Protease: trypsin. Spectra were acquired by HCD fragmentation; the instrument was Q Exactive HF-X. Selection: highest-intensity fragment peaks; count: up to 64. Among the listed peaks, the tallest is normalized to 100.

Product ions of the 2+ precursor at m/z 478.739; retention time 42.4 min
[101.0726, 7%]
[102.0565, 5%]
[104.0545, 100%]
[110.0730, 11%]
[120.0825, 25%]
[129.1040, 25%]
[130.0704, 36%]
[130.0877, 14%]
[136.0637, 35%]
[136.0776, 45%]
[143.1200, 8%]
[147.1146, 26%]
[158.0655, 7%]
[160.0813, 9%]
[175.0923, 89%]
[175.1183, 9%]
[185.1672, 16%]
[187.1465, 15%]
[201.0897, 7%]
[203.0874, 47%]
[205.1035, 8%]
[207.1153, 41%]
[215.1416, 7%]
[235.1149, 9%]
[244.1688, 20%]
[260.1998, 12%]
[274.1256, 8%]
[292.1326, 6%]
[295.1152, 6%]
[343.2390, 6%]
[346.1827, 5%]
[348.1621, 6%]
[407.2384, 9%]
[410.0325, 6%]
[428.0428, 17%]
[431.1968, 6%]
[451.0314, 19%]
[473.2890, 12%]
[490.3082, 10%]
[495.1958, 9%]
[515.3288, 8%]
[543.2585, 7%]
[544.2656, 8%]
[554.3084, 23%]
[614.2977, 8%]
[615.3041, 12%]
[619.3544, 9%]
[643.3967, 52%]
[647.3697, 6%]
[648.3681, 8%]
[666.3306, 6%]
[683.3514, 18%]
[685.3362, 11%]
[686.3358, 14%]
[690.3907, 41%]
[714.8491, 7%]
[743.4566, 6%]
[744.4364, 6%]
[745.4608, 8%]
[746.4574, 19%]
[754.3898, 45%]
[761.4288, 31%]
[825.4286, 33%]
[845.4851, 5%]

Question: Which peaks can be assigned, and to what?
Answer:
  102.0565 immonium E
  104.0545 immonium M
  120.0825 immonium F
  129.1040 y(1)-H2O
  130.0877 y(1)-NH3
  147.1146 y(1)
  175.0923 a(2)
  203.0874 b(2)
  260.1998 y(2)
  274.1256 b(3)
  343.2390 y(3)-CH4SO
  348.1621 int. AEF
  407.2384 y(3)
  490.3082 y(4)-CH4SO
  495.1958 int. AEFM(+15.99)
  554.3084 y(4)
  619.3544 y(5)-CH4SO
  666.3306 y(5)-NH3
  683.3514 y(5)
  690.3907 y(6)-CH4SO
  754.3898 y(6)
  761.4288 y(7)-CH4SO
  825.4286 y(7)

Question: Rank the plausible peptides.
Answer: MAAEFM(+15.99)IK [0.99]
Probably mixed in: RADEAAAVMGLTPK [z=3] - y(2) 244.1688, y(5) 515.3288, b(5) 543.2585, b(6) 614.2977, b(7) 685.3362